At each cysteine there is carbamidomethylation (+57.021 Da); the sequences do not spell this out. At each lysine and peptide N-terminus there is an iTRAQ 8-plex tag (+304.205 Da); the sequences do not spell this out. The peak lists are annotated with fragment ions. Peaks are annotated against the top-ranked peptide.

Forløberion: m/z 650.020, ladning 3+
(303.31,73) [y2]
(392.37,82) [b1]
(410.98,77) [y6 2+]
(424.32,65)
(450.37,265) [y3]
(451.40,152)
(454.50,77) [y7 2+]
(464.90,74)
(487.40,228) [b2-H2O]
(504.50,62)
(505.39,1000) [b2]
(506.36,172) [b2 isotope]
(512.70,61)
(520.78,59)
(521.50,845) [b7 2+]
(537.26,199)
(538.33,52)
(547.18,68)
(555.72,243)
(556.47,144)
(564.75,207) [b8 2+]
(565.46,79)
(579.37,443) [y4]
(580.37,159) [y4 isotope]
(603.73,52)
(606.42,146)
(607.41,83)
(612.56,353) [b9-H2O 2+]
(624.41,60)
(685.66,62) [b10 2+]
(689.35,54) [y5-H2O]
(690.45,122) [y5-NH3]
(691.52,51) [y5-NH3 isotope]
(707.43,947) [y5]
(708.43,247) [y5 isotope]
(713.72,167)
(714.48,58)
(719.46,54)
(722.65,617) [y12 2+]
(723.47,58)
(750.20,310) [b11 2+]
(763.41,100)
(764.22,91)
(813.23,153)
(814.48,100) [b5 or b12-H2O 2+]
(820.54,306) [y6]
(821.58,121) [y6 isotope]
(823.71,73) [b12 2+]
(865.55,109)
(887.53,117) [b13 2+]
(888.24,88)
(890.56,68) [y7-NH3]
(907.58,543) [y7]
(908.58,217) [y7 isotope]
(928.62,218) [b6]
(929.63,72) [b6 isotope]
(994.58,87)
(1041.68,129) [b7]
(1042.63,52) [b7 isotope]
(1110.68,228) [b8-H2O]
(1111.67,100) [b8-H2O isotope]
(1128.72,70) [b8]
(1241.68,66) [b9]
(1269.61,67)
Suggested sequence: SIPPDNLSIQEFQR
Certainty: firm
Competing matches: none in contention
Backbone bonds with an ion: 10 of 13 | Protein: Protein MON2 homolog (Mon2, D3ZCG3) | Precursor neutral mass: 1947.038 Da | Order taken from the database: P3-N6

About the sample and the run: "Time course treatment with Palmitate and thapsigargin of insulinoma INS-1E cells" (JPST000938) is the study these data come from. The sample was obtained from Rattus rattus. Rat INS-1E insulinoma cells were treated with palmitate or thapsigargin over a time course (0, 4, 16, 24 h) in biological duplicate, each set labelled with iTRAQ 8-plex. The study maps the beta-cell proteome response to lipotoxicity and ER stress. Proteins were digested with trypsin. Instrument and fragmentation method: LTQ Orbitrap Velos, CID. Low-resolution MS/MS; allow 0.5 m/z on fragment masses.